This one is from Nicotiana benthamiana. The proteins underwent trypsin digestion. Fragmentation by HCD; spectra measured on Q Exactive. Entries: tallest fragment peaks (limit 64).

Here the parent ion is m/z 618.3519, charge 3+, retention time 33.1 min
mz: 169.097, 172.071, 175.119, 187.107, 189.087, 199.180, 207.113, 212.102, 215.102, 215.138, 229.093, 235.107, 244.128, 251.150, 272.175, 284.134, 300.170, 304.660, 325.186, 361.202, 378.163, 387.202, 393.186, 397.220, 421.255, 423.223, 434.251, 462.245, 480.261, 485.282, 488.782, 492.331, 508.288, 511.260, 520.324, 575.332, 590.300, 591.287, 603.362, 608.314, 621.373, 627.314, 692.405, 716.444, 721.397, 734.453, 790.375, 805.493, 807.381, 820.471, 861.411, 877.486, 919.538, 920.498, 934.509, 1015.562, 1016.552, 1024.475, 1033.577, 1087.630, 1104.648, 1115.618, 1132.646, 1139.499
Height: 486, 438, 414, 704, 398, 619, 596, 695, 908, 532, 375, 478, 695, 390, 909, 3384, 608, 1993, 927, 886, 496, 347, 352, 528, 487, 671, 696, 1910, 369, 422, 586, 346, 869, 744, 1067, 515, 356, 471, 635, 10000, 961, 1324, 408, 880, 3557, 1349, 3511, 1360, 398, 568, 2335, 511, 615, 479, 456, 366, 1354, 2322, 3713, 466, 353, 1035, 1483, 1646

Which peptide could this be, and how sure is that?
LLGHVTIANGGVLPNIHQ (99%)

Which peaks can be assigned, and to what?
284.134 [y2], 397.220 [y3], 511.260 [y4], 608.314 [y5], 304.660 [y5 2+], 721.397 [y6], 361.202 [y6 2+], 820.471 [y7], 877.486 [y8], 934.509 [y9], 421.255 [b4], 520.324 [b5], 621.373 [b6], 734.453 [b7], 805.493 [b8], 919.538 [b9], 488.782 [b10 2+], 1033.577 [b11], 1132.646 [b12], 591.287 [y5-NH3], 603.362 [b6-H2O], 716.444 [b7-H2O], 1015.562 [b11-H2O], 1016.552 [b11-NH3], 508.288 [b11-H2O 2+], 1115.618 [b12-NH3], 199.180 [a2], 492.331 [a5], 1104.648 [a12], 172.071 [int NG], 212.102 [int PN], 215.138 [int TI], 229.093 [int NGG], 251.150 [int IH], 325.186 [int LPN], 462.245 [int PNIH]

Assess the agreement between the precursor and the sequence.
Compared with the calculated m/z (618.3512), the error amounts to +1.1 ppm.